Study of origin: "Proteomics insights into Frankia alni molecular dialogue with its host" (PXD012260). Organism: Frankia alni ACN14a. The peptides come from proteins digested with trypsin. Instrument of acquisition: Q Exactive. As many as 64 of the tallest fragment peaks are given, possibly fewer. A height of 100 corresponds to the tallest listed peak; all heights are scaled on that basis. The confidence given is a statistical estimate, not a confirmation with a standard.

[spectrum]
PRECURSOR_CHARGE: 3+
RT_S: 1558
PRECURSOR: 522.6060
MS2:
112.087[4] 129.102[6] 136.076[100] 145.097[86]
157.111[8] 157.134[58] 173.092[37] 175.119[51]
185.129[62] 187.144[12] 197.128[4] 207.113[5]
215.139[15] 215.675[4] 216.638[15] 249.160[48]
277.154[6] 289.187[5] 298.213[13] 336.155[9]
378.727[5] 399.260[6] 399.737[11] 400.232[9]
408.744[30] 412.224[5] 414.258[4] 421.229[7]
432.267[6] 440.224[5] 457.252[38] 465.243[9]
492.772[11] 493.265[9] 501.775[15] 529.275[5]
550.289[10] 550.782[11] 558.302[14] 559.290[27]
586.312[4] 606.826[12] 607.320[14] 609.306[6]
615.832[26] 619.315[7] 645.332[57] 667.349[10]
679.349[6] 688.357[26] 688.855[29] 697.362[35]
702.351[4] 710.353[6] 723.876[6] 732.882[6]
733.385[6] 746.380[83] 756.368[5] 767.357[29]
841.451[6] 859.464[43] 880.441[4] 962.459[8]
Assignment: TAYIDADLRDTRR
Confidence: 99%
Also possible: none in contention
Modifications: none; Elemental formula: C65H108N22O23; Monoisotopic mass: 1564.7958 Da; Error: +0.3 ppm; Cleavages seen: 8 of 12; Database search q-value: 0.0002; Protein: Methyltransferase (FRAAL4831, Q0RGB6); Protein's organism: Frankia alni; Precursor neutral mass: 1564.796 Da
Fragment matches: 175.119: y1+; 432.267: y3+; 216.638: y3++; 408.744: y6++; 501.775: y8++; 559.290: y9++; 615.832: y10++; 697.362: y11++; 465.243: y11+++; 732.882: y12++; 173.092: b2+; 336.155: b3+; 414.258: y3-H2O+; 399.737: y6-H2O++; 400.232: y6-NH3++; 457.252: y7-H2O++; 492.772: y8-H2O++; 493.265: y8-NH3++; 550.289: y9-H2O++; 550.782: y9-NH3++; 606.826: y10-H2O++; 607.320: y10-NH3++; 688.357: y11-H2O++; 688.855: y11-NH3++; 723.876: y12-H2O++; 145.097: a2+; 249.160: int YI-CO; 277.154: int YI; 112.087: imm R-NH3; 136.076: imm Y; 733.385: y12++ 13C
Another precursor seems to contribute: ALLTSTPQGR (2+, m/z 522.30): 185.129: b2+; 298.213: b3+; 399.260: b4+; 558.302: y5+; 645.332: y6+; 746.380: y7+; 859.464: y8+